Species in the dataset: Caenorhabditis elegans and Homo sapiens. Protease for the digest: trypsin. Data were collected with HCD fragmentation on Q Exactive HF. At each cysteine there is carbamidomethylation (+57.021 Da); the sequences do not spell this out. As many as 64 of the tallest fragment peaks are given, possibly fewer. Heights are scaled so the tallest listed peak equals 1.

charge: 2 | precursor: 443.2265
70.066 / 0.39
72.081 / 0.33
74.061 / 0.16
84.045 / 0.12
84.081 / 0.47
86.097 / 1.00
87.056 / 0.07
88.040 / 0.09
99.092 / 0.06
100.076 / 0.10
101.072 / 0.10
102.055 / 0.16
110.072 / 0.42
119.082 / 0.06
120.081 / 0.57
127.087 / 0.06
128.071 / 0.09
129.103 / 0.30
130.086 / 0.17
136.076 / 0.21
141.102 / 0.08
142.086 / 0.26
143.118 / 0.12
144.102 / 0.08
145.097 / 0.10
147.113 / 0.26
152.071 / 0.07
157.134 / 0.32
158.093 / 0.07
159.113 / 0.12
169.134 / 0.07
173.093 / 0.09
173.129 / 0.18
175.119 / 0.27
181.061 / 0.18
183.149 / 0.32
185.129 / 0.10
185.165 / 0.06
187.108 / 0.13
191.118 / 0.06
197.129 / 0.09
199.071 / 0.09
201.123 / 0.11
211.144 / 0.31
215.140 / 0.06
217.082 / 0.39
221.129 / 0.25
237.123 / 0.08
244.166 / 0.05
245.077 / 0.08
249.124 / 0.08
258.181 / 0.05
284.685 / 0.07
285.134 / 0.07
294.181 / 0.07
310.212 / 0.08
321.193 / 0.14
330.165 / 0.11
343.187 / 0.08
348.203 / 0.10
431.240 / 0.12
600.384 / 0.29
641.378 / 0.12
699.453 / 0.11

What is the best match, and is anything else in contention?
#1 DEPLHFK (very likely, 85%)

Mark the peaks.
70.066 is Imm-P, 84.045 is Imm-E-H2O, 84.081 is Imm-K-NH3, 86.097 is Imm-L/I, 88.040 is a1, 102.055 is Imm-E, 110.072 is Imm-H, 120.081 is Imm-F, 129.103 is y1-H2O, 130.086 is y1-NH3, 147.113 is y1, 217.082 is a2, 245.077 is b2, 294.181 is y2, 321.193 is y5^2, 348.203 is int PLH, 431.240 is y3, 641.378 is y5

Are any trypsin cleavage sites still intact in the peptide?
It has none.

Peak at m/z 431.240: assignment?
The peak at m/z 431.240 is the ion y3, which here means the last 3 residues (HFK), charge 1+.